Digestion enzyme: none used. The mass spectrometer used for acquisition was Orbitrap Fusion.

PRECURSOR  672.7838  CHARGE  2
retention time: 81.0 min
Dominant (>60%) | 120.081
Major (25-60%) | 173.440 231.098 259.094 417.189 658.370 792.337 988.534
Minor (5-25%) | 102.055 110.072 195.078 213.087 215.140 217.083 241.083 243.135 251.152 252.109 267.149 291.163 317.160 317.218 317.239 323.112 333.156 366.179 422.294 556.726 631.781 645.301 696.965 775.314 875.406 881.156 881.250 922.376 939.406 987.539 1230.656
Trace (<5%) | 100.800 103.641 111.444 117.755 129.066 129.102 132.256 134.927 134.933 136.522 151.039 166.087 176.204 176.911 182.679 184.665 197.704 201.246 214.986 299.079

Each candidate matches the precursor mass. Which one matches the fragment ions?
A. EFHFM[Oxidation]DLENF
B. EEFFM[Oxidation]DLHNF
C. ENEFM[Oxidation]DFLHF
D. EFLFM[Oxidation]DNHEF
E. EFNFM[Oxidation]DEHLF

Answer B: EEFFM[Oxidation]DLHNF. Matched fragment ions of the b and y series: 1 for A, 6 for B, 1 for C, 1 for D and 1 for E.

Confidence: 99%
Interpreted peaks:
  166.087 y1
  417.189 y3
  645.301 y5
  792.337 y6
  939.406 y7
  259.094 b2
  775.314 y6-NH3
  875.406 y7-CH4SO
  922.376 y7-NH3
  241.083 b2-H2O
  102.055 a1
  231.098 a2
  251.152 internal LH
  252.109 internal HN
  366.179 internal DLH
  110.072 immonium H
  120.081 immonium F